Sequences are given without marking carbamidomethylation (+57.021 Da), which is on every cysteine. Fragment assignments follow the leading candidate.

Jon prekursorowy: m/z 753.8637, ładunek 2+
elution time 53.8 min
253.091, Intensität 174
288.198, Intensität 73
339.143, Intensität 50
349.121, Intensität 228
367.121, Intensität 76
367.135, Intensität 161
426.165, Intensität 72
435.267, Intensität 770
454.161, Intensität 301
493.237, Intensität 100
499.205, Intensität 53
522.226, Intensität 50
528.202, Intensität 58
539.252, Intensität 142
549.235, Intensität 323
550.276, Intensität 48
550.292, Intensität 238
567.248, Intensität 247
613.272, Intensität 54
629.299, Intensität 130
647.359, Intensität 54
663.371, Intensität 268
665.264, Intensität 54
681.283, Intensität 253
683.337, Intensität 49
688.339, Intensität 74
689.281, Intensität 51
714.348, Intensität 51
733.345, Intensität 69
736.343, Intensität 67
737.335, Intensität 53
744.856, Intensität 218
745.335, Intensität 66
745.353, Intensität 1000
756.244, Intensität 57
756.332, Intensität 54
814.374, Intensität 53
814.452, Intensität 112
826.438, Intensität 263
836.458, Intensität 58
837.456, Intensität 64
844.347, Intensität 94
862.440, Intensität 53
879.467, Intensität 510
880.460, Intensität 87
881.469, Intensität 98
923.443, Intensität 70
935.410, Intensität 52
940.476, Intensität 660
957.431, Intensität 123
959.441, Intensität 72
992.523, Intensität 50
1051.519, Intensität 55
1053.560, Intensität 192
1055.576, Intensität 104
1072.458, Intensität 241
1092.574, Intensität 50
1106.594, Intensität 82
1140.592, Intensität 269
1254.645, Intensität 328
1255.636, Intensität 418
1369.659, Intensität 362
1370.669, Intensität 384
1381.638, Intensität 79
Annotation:
ion	m/z
parent-NH3 2+	745.353
y3	435.267
y7	940.476
y11 M+1	1370.669
y11	1369.659
y10	1254.645
b5-H2O	549.235
b4	454.161
y9	1140.592
y5	663.371
y6	826.438
b6	681.283
b5	567.248
b9	1072.458
y4	550.292
b3-H2O	349.121
parent-H2O 2+	744.856
y8	1053.560
b2	253.091
b3	367.135
a5	539.252
b8	957.431
b7	844.347
y2	288.198
a4	426.165
y7-NH3	923.443
Suggested sequence: HDNSINYLDFLR (near certain, 99%)
Modified residues: none
Elemental formula: C67H99N19O21
Calculated mass: 1505.7263 Da
Share of listed intensity explained: 69%
Backbone bonds with an ion: 10 of 11
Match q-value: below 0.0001
Order not fixed by the main ion series: L11-R12

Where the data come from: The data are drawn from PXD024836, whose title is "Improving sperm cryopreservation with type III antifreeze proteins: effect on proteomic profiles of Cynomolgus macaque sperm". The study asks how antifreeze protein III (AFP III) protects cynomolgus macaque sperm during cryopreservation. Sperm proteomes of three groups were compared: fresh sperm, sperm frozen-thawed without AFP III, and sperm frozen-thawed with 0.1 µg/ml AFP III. The sample: organism: Macaca fascicularis; material: sperm. The peptides result from digestion with trypsin. Run on timsTOF Pro.